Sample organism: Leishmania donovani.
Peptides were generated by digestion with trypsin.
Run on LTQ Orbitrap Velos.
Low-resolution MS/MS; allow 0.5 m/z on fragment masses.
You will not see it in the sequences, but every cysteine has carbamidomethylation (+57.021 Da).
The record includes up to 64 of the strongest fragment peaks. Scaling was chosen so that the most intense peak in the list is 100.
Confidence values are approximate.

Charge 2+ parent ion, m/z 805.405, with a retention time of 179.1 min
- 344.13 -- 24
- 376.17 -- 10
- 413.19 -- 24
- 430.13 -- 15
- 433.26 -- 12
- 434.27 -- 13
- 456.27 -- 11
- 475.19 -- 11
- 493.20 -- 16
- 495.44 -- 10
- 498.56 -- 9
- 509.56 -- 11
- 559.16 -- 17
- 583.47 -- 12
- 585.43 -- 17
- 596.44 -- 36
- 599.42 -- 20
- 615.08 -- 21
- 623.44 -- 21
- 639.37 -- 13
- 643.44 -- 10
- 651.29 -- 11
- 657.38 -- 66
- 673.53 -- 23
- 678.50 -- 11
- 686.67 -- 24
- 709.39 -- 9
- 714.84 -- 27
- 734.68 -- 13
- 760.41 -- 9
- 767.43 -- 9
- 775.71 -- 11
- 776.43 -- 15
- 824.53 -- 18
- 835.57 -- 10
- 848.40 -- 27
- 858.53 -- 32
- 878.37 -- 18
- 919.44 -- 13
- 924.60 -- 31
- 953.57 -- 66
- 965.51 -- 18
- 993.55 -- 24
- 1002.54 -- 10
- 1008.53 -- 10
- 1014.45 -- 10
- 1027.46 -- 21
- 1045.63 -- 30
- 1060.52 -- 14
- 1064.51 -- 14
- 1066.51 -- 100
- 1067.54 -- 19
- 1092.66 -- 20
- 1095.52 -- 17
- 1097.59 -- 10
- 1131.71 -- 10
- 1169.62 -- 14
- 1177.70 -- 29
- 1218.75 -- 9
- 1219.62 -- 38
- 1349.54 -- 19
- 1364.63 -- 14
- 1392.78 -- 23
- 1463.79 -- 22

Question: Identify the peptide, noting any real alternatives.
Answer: DVESIIEDLYTNAK
Match confidence: 0.99

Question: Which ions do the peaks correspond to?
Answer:
344.13: b3+
433.26: y4+
596.44: y5+
639.37: b6-H2O+
657.38: b6+
709.39: y6+
824.53: y7+
953.57: y8+
1014.45: b9+
1066.51: y9+
1067.54: y9+ isotope
1177.70: b10+
1392.78: b12+
1463.79: b13+